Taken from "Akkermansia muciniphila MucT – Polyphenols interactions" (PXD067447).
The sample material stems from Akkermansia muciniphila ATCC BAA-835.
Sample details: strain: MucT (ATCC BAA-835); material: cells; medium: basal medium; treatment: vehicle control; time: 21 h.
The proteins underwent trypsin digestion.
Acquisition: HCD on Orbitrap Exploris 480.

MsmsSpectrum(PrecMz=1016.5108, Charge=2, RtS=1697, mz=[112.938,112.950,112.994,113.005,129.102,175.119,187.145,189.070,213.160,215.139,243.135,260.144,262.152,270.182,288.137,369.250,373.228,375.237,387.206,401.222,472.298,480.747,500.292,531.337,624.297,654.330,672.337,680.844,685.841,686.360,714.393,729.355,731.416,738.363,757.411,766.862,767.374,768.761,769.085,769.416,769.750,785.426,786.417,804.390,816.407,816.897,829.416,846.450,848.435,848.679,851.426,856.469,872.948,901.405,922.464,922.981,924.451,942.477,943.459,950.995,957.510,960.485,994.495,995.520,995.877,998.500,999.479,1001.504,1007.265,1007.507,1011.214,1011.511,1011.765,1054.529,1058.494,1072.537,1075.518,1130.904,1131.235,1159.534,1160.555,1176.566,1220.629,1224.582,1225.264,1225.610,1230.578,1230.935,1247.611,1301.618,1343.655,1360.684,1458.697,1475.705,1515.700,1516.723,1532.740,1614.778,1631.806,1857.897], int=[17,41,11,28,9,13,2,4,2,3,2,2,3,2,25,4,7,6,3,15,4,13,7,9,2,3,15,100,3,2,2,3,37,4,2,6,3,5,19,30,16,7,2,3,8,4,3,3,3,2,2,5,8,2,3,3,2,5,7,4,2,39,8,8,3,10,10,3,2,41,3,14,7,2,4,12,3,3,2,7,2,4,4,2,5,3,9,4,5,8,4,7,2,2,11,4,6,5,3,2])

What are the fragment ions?
- y1 +R, 175.119
- y2 +S, 262.152
- y3 +L, 375.237
- y4 +R, 531.337
- y6 +AE, 731.416
- y7 +D, 846.450
- y8 +N, 960.485
- y9 +D, 1075.518
- y10 +T, 1176.566
- y11 +A, 1247.611
- y11^2, 624.297
- y12 +L, 1360.684
- y12^2, 680.844
- y13 +D, 1475.705
- y13^2, 738.363
- y14 +G, 1532.740
- y14^2, 766.862
- y15 +V, 1631.806
- y15^2, 816.407
- y16^2 +I, 872.948
- y18^2 +GV, 950.995
- b2 +MG, 189.070
- b3 +V, 288.137
- b4 +I, 401.222
- b5 +V, 500.292
- b7 +GD, 672.337
- b8 +L, 785.426
- b9 +A, 856.469
- b10 +T, 957.510
- b11 +D, 1072.537
- b13 +ND, 1301.618
- b18, 1857.897
- y6-NH3, 714.393
- y7-NH3, 829.416
- y8-H2O, 942.477
- y8-NH3, 943.459
- y9-NH3, 1058.494
- y10-NH3, 1159.534
- y11-NH3, 1230.578
- y12-NH3, 1343.655
- y13-NH3, 1458.697
- y13-H2O^2, 729.355
- y14-NH3, 1515.700
- y15-NH3, 1614.778
- b7-H2O, 654.330
- b11-H2O, 1054.529
- a3, 260.144
- a4, 373.228
- a5, 472.298
- precursor-H2O^2, 1007.507
- int(VI), 213.160
- int(GVI), 270.182
- int(GVIV), 369.250

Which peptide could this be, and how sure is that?
MGVIVGDLATDNDAERLSR
ID confidence: firm

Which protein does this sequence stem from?
Hydrogenase accessory protein HypB (Amuc_1398, B2UKU9), residues 76 to 94.

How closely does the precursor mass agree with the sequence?
+0.8 ppm, based on a calculated m/z of 1016.5100.

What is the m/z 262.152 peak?
What appears at m/z 262.152 is y2, namely the last 2 residues (SR), charge 1+.

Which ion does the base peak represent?
m/z 680.844 is assigned as y12^2, that is, the last 12 residues (LATDNDAERLSR), charge 2+.